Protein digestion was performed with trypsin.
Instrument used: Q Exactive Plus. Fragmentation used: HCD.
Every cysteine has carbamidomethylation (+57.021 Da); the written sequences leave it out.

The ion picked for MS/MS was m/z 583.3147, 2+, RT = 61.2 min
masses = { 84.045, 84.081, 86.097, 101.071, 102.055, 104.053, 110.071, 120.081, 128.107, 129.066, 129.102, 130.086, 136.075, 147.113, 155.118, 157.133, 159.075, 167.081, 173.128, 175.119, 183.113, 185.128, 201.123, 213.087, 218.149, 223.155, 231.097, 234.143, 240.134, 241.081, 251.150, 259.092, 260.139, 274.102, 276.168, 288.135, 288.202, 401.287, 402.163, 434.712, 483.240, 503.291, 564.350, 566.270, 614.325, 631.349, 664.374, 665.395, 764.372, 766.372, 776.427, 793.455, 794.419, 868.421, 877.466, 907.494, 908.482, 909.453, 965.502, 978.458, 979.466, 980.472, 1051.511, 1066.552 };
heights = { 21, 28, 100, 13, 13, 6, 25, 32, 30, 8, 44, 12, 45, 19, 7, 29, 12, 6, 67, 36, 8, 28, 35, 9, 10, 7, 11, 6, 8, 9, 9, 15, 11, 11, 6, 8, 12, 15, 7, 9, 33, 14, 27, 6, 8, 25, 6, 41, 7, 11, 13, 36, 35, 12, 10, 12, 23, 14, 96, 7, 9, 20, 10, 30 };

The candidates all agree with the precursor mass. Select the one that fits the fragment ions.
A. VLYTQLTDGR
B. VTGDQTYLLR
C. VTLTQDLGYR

B, sequence VTGDQTYLLR. Matched b and y ions by option: 2 for A, 10 for B and 4 for C.

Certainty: 0.99
Peaks accounted for: {"y1": 175.12, "y2": 288.20, "y3": 401.29, "y4": 564.35, "y5": 665.40, "y6": 793.46, "y7": 908.48, "y8": 965.50, "y9": 1066.55, "b2": 201.12, "y6-NH3": 776.43, "b2-H2O": 183.11, "b3-H2O": 240.13, "a2": 173.13, "int. TG": 159.08, "int. TGD": 274.10, "int. TGDQ": 402.16, "immonium Q-NH3": 84.05, "immonium L/I": 86.10, "immonium Q": 101.07, "immonium Y": 136.08}